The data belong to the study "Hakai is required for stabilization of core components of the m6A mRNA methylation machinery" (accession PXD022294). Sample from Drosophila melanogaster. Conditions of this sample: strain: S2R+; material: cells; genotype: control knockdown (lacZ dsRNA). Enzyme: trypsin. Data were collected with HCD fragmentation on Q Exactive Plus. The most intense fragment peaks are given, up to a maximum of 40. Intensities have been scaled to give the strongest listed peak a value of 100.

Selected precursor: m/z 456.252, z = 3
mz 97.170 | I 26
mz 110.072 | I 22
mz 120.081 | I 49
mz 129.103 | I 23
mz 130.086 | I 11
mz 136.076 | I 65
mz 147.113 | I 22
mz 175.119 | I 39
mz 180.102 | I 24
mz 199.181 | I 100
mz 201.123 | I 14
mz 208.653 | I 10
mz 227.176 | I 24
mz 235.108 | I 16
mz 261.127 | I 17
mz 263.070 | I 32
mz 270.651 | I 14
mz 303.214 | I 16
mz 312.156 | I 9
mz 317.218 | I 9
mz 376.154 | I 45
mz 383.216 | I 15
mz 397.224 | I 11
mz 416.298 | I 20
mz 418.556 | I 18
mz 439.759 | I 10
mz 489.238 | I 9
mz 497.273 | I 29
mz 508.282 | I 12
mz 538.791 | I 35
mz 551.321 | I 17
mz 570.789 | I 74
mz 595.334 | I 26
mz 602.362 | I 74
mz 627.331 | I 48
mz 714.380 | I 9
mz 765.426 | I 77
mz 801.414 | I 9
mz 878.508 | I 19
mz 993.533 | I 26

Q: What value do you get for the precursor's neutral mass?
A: 1365.734 Da, which is the difference m/z − 1.00728 multiplied by 3.

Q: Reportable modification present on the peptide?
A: Yes. To report: oxidation on M3.

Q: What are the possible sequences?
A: ILM[Oxidation]DLYGEIKR
Match probability: 99%
Competing matches: none

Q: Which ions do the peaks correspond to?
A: 136.076 (imm(Y)), 175.119 (y1), 199.181 (a2), 208.653 (y3^2+), 227.176 (b2), 263.070 (int. M[Oxidation]D), 303.214 (y2), 376.154 (int. LM[Oxidation]D), 383.216 (y6^2+), 416.298 (y3), 418.556 (y10^3+), 439.759 (y7^2+), 489.238 (b4), 497.273 (y8^2+), 538.791 (y9-CH4SO^2+), 570.789 (y9^2+), 595.334 (y10-CH4SO^2+), 602.362 (y5), 627.331 (y10^2+), 765.426 (y6), 878.508 (y7), 993.533 (y8)
Probably co-isolated: LM[Oxidation]HGLSYSFGLK (3+, m/z 456.90): 147.113 (y1), 261.127 (b2), 317.218 (y3), 551.321 (y5), 714.380 (y6), 801.414 (y7)